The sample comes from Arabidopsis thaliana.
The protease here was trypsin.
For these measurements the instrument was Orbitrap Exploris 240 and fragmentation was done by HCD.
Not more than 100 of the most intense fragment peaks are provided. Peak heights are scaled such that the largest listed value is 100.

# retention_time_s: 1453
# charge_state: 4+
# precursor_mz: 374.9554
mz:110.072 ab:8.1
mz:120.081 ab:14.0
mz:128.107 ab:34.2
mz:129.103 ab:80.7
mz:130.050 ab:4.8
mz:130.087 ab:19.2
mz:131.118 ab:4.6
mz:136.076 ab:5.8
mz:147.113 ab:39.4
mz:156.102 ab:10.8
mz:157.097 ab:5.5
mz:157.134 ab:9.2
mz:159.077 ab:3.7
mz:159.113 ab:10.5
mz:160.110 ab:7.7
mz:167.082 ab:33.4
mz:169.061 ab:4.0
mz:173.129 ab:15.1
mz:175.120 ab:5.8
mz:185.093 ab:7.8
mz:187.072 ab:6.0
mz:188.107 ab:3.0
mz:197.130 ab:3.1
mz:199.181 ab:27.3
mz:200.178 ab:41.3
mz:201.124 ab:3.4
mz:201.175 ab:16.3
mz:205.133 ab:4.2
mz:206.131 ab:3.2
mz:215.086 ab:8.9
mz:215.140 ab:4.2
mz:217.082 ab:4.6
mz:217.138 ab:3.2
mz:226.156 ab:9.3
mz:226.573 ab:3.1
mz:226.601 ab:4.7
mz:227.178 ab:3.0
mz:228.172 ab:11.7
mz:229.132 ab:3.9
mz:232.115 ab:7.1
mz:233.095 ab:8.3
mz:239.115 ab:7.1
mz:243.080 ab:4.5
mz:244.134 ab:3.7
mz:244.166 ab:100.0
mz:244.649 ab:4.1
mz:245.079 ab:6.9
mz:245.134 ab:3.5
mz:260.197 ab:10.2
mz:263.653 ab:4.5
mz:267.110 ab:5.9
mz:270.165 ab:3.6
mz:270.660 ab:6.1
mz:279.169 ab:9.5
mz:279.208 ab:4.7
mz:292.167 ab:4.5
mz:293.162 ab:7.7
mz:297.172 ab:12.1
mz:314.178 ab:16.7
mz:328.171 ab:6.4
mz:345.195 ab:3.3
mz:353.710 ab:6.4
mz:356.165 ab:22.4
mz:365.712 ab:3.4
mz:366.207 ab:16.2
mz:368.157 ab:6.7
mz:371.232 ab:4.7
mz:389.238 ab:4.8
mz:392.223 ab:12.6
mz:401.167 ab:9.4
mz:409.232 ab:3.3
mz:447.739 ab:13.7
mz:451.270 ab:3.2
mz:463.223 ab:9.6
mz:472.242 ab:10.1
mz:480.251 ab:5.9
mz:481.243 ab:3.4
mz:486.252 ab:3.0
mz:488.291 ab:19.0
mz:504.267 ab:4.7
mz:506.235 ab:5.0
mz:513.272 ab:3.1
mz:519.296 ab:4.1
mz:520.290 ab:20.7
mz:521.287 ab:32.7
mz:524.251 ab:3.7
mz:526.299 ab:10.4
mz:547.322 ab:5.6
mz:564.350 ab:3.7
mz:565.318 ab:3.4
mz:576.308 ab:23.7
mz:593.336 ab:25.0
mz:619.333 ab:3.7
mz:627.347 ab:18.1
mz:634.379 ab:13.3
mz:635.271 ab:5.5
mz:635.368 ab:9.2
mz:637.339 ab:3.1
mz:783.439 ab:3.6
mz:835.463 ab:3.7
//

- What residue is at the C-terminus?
  K = lysine.

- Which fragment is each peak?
  147.113 → y1
260.197 → y2
389.238 → y3
526.299 → y4
263.653 → y4²⁺
627.347 → y5
314.178 → y5²⁺
783.439 → y7
392.223 → y7²⁺
228.172 → b2
472.242 → b4
293.162 → b5²⁺
486.252 → b9²⁺
129.103 → y1-H2O
130.087 → y1-NH3
371.232 → y3-H2O
447.739 → y8-H2O²⁺
200.178 → a2
368.157 → int(THE)
481.243 → int(THEL)
110.072 → imm(H)

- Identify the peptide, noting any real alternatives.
  1) VKDELEGVTHELK [very strong]

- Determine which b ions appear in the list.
  b2, b4, b5 and b9.

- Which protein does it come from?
  MAR-binding filament-like protein 1 (MFP1, Q9LW85), residues 520 to 532; it is shared, with other genes numbering 3.

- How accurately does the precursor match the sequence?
  m/z (calc) = 374.9543; error = +2.8 ppm.

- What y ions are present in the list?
  y1, y2, y3, y4, y5 and y7.